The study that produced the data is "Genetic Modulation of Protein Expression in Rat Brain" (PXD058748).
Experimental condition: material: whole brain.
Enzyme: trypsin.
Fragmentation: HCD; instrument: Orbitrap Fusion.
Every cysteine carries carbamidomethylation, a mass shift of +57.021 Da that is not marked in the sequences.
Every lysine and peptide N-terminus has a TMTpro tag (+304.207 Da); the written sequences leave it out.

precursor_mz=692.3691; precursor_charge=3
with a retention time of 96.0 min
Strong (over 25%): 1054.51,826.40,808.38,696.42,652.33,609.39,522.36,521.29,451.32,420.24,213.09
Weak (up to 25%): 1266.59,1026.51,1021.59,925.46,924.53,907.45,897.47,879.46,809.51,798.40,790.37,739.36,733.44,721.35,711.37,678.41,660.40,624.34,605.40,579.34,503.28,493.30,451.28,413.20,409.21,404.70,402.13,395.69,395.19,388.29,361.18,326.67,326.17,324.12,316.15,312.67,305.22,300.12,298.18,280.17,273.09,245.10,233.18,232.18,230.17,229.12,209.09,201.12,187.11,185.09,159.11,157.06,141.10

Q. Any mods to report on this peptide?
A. Modifications to report: none.

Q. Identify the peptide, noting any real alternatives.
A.
- DTMSSVEPDISSAK (prob. 99%)

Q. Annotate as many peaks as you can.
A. [(213.09, "PD internal"), (451.32, "y1"), (808.38, "b5-H2O"), (696.42, "y4"), (521.29, "b2"), (826.40, "b5"), (609.39, "y3"), (522.36, "y2"), (652.33, "b3"), (420.24, "b1"), (1054.51, "b7"), (739.36, "b4"), (185.09, "PD-CO internal"), (721.35, "b4-H2O"), (201.12, "IS internal"), (925.46, "b6"), (907.45, "b6-H2O"), (305.22, "intact tag"), (798.40, "a5"), (326.17, "VEP internal"), (1021.59, "y7"), (897.47, "a6"), (809.51, "y5"), (624.34, "a3"), (159.11, "SV-CO internal"), (229.12, "VE internal"), (316.15, "SVE internal"), (503.28, "b2-H2O"), (924.53, "y6"), (1026.51, "a7"), (413.20, "SVEP internal"), (711.37, "a4"), (678.41, "y4-H2O"), (1266.59, "b9"), (187.11, "SV internal"), (493.30, "a2")]

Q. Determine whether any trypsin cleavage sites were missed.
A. The peptide contains none.

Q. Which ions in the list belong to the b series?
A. b1, b2, b3, b4, b5, b6, b7 and b9.